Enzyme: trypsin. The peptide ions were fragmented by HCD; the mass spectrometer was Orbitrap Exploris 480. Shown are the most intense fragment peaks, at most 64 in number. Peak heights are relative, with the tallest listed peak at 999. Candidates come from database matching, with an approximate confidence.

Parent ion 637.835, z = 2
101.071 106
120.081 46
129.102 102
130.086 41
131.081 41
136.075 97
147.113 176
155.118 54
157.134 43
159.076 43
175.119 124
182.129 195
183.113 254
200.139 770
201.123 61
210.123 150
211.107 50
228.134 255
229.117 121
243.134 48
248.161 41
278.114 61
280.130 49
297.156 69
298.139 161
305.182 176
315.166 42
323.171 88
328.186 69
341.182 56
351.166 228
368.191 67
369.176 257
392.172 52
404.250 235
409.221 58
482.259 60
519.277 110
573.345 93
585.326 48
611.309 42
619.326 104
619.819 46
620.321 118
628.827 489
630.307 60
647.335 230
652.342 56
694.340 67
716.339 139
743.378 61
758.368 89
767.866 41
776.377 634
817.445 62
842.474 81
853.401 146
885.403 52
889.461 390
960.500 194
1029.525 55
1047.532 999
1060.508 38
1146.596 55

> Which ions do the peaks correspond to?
[(1047.532, "y10"), (200.139, "a2"), (776.377, "y7"), (628.827, "parent-H2O++"), (889.461, "y8"), (369.176, "b4-NH3"), (228.134, "b2"), (404.250, "y4"), (647.335, "y6"), (960.500, "y9"), (305.182, "y3"), (147.113, "y1"), (298.139, "b3-NH3"), (210.123, "b2-H2O"), (853.401, "b8-H2O"), (519.277, "y5"), (101.071, "a1"), (129.102, "y1-H2O"), (758.368, "y7-H2O"), (297.156, "b3-H2O"), (368.191, "b4-H2O"), (630.307, "y6-NH3"), (482.259, "b5-NH3"), (1029.525, "y10-H2O"), (1146.596, "y11"), (211.107, "b2-NH3"), (243.134, "int(LE)"), (159.076, "int(SA)"), (315.166, "b3"), (131.081, "int(SA-CO)"), (248.161, "y2"), (130.086, "y1-NH3")]

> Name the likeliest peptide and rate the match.
QVSALEQDVGTK
Probability correct: 0.99